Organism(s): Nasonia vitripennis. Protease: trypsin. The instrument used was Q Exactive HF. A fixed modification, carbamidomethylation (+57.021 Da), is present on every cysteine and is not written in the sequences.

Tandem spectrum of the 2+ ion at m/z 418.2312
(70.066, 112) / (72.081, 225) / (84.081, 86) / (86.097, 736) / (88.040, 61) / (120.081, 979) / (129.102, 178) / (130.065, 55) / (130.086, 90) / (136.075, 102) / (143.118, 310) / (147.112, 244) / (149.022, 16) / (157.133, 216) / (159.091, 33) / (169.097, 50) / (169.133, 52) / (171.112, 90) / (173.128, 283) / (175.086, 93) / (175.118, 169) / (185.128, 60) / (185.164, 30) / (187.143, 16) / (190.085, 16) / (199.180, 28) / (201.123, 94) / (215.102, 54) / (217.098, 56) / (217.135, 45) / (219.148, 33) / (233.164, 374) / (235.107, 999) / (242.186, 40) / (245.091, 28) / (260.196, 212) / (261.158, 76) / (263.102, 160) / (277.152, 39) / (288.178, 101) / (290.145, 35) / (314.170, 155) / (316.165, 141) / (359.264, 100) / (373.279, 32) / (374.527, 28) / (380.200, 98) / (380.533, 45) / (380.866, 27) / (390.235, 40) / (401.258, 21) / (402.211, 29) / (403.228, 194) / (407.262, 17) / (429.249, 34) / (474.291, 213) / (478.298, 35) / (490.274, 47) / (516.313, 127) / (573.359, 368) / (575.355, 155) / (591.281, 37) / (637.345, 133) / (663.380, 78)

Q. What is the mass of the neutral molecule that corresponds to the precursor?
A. The m/z less the proton mass (1.00728), all multiplied by 2, is 834.448 Da.

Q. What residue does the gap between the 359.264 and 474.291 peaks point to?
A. It works out to 115.027, which fits aspartate (D) (residue mass 115.027).

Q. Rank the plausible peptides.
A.
1. DFVDVLK [near certain]

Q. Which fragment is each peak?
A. 235.107 is a2 | 120.081 is F immonium | 86.097 is L/I immonium | 573.359 is y5 | 147.112 is y1 | 72.081 is V immonium | 474.291 is y4 | 260.196 is y2 | 129.102 is y1-H2O | 263.102 is b2 | 314.170 is internal VDV | 359.264 is y3 | 130.086 is y1-NH3 | 84.081 is K-NH3 immonium | 88.040 is a1 | 215.102 is internal VD | 242.186 is y2-H2O | 245.091 is b2-H2O